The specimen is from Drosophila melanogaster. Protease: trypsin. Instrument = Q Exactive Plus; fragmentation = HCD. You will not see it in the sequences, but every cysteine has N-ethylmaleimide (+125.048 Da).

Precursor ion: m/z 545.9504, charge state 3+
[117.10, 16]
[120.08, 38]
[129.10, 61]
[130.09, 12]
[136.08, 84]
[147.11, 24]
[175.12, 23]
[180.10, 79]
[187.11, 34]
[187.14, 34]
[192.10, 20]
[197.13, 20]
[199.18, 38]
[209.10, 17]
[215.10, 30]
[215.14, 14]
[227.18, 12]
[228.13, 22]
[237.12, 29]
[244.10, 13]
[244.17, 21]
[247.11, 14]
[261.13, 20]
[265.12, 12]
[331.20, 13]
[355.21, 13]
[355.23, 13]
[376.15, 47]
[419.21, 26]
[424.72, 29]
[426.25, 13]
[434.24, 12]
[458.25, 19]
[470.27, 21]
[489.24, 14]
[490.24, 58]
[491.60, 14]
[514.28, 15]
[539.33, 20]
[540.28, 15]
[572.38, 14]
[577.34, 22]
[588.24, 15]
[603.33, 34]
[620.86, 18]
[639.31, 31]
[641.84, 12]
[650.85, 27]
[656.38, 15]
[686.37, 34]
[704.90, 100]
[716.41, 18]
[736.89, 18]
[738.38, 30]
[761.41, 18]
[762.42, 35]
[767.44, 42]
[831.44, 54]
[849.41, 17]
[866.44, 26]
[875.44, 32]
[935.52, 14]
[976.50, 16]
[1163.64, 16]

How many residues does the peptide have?
14 amino acid residues.

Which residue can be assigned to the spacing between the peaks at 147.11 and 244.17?
The separation is 97.06, consistent with proline (P) at residue mass 97.05.

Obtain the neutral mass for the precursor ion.
First m/z − 1.00728, then × 3: 1634.829 Da.

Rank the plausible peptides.
1. YTAHDISFEKLSPK (0.99)

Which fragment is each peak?
imm(F)	120.08
y1-H2O	129.10
y1-NH3	130.09
imm(Y)	136.08
y1	147.11
a2	237.12
y2	244.17
b2-H2O	247.11
b2	265.12
y3	331.20
y11^3+	434.24
y13^3+	491.60
prec-NH3^3+	540.28
y5	572.38
b5	588.24
y11-H2O^2+	641.84
y11^2+	650.85
y12^2+	686.37
y13^2+	736.89
y8	935.52
y10	1163.64
Probable co-eluting peptide: LLQVSSFNGK [z=2] - b2 227.18, b3 355.23, y6 639.31, y7 738.38, y8 866.44